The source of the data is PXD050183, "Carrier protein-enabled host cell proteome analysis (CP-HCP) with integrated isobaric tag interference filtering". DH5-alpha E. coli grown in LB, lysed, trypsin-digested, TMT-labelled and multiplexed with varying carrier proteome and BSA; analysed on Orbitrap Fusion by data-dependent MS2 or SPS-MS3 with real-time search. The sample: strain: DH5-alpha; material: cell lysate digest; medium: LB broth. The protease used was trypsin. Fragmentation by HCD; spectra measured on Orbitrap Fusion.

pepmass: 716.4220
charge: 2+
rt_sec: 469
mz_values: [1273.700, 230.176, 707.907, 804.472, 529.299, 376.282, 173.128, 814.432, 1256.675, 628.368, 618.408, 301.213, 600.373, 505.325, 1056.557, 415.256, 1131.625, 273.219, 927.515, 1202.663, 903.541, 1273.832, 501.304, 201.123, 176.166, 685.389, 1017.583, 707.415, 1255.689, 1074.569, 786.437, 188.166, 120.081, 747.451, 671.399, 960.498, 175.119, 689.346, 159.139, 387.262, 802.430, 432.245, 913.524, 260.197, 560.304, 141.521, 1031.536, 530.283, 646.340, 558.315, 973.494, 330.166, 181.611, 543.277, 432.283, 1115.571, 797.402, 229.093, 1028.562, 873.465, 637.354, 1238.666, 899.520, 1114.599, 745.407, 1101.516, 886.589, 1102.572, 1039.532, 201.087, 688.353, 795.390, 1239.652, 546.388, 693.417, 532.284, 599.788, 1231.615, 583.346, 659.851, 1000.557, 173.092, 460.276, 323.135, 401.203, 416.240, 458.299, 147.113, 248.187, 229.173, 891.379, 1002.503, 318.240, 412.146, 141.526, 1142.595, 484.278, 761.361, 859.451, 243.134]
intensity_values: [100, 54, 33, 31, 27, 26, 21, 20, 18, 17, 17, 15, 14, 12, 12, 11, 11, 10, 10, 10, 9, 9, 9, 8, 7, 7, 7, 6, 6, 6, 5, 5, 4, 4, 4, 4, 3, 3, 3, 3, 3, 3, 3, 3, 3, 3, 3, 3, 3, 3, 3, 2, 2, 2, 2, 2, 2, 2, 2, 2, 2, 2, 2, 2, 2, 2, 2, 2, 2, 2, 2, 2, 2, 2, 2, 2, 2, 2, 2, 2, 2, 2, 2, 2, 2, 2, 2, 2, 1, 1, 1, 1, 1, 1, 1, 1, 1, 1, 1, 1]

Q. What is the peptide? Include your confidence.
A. (tmt)-ANNVGELEK(tmt) 0.99

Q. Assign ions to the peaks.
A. 273.22 = a1, 301.21 = b1, 376.28 = y1, 387.26 = a2, 415.26 = b2, 501.30 = a3, 505.33 = y2, 529.30 = b3, 600.37 = a4, 618.41 = y3, 628.37 = b4, 685.39 = b5, 707.42 = parent-18(2+), 707.91 = parent-17(2+), 747.45 = y4, 786.44 = a6, 797.40 = b6-17, 804.47 = y5, 814.43 = b6, 899.52 = a7, 903.54 = y6, 927.52 = b7, 1000.56 = y7-17, 1017.58 = y7, 1028.56 = a8, 1039.53 = b8-17, 1056.56 = b8, 1114.60 = y8-17, 1131.63 = y8

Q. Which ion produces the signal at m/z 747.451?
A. It is y4 at m/z 747.451: the last 4 residues (ELEK), charge 1+.

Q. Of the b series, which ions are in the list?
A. b1, b2, b3, b4, b5, b6, b7 and b8.